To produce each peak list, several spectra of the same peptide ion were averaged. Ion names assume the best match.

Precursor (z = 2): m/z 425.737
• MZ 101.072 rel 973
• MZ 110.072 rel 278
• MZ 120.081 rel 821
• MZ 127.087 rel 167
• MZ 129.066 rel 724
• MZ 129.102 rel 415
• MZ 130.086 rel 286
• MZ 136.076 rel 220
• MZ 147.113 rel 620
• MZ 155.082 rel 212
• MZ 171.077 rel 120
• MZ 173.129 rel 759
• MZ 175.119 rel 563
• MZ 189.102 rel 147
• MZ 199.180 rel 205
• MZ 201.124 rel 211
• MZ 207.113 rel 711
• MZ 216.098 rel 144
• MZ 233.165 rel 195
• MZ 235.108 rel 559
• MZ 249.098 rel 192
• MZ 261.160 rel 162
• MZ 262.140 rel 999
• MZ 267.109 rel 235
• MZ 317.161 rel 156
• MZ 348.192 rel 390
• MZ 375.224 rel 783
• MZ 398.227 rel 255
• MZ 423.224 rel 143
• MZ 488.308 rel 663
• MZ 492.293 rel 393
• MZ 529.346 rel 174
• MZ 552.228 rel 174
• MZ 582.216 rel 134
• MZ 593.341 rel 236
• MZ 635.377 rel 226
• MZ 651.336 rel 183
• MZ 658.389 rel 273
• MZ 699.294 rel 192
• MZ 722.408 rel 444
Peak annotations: 147.11 y1, 262.14 y2, 375.22 y3, 488.31 y4, 635.38 y5, 722.41 y6, 129.07 b2, 216.10 b3, 129.10 y1-H2O, 130.09 y1-NH3, 101.07 a2, 207.11 int SF-CO, 233.17 int FI-CO, 235.11 int SF, 261.16 int FI, 348.19 int SFI, 120.08 imm F
Best hit: GASFIIDK
Estimated confidence: 0.99
Mods: none | Formula: C39H63N9O12 | Theoretical neutral mass: 849.4596 Da | Explained intensity: 62% | Bond coverage: 6 of 7 | Organism: Escherichia coli | Order not fixed by the main ion series: G1-A2

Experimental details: Sample: Escherichia coli. Fragmentation = HCD.